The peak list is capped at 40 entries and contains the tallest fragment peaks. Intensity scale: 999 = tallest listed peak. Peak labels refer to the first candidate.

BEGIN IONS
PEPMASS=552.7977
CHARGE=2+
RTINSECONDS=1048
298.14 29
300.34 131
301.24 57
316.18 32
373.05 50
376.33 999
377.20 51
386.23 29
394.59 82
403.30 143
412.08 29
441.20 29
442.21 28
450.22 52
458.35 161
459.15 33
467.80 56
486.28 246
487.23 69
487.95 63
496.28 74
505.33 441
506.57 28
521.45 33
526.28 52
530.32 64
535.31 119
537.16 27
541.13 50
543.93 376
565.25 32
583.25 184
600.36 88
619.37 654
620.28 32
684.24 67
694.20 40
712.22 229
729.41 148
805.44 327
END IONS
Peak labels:
* 376.33 = y1
* 505.33 = y2
* 619.37 = y3
* 805.44 = y4
* 403.30 = y4++
* 467.80 = y5++
* 496.28 = y6++
* 300.34 = b3
* 486.28 = b4
* 600.36 = b5
* 729.41 = b6
* 583.25 = b5-NH3
* 543.93 = precursor-H2O++
* 377.20 = y1 isotope
* 487.23 = b4 isotope
* 620.28 = y3 isotope
Peptide: LGEWNEK(tmt)
Probability: 0.99
Modifications: a TMT 6/10/11-plex tag on K7 | Molecular formula: C47[13C]4H78N11[15N]O15 | Theoretical neutral mass: 1103.5814 Da | Mass error: -0.5 ppm | Share of listed intensity explained: 74% | Residues the ladder does not order: none

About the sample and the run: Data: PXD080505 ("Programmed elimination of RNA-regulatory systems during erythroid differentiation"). Species listed for the study: Homo sapiens and Mus musculus. Sample conditions: material: sorted blood reticulocytes; method: TMT multiplexed, SPS-MS3 with FAIMS; fraction: BPRP fraction 08. Cleaved with trypsin. The spectra were recorded with CID fragmentation. Low-resolution MS/MS; allow 0.5 m/z on fragment masses.